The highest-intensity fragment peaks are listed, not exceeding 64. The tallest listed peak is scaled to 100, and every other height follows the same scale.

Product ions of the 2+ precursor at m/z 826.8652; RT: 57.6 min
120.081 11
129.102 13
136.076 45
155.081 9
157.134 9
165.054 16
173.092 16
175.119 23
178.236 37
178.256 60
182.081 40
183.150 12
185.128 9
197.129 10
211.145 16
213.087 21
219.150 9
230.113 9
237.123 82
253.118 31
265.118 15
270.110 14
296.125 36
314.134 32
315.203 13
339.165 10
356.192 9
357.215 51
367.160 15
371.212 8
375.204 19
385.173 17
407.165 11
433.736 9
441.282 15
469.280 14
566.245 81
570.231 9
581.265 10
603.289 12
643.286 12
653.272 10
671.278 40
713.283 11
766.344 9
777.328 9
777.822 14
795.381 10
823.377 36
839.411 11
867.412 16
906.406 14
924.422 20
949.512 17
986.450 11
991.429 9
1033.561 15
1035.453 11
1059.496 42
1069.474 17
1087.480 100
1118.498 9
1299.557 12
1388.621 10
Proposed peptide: TYGPDHPVGYPDTAY
Confidence in the match: confident, 99%
Modifications: none
Error: +0.2 ppm
Share of listed intensity explained: 52%
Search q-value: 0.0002
Specificity: one end was not made by the enzyme
Annotation:
120.081 11 ?
129.102 13 ?
136.076 45 imm. Y
155.081 9 ?
157.134 9 ?
165.054 16 ?
173.092 16 ?
175.119 23 ?
178.236 37 ?
178.256 60 ?
182.081 40 y1
183.150 12 ?
185.128 9 ?
197.129 10 ?
211.145 16 ?
213.087 21 ?
219.150 9 ?
230.113 9 ?
237.123 82 a2
253.118 31 y2
265.118 15 b2
270.110 14 internal-GPD
296.125 36 internal-PDT-H2O
314.134 32 internal-PDT
315.203 13 ?
339.165 10 ?
356.192 9 ?
357.215 51 ?
367.160 15 ?
371.212 8 ?
375.204 19 ?
385.173 17 internal-PDTA
407.165 11 internal-GPDH
433.736 9 ?
441.282 15 ?
469.280 14 ?
566.245 81 y5
570.231 9 ?
581.265 10 ?
603.289 12 internal-PDHPVG
643.286 12 a6
653.272 10 b6-H2O
671.278 40 b6
713.283 11 ?
766.344 9 ?
777.328 9 ?
777.822 14 ?
795.381 10 ?
823.377 36 ?
839.411 11 ?
867.412 16 ?
906.406 14 b9-H2O
924.422 20 b9
949.512 17 ?
986.450 11 ?
991.429 9 ?
1033.561 15 ?
1035.453 11 ?
1059.496 42 a10
1069.474 17 b10-H2O
1087.480 100 b10
1118.498 9 ?
1299.557 12 b12
1388.621 10 y13

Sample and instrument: Organism: Moorella thermoacetica ATCC 39073. Sample details: strain: ATCC 39073. The digestion used trypsin. Fragmentation by HCD; spectra measured on Orbitrap Fusion Lumos.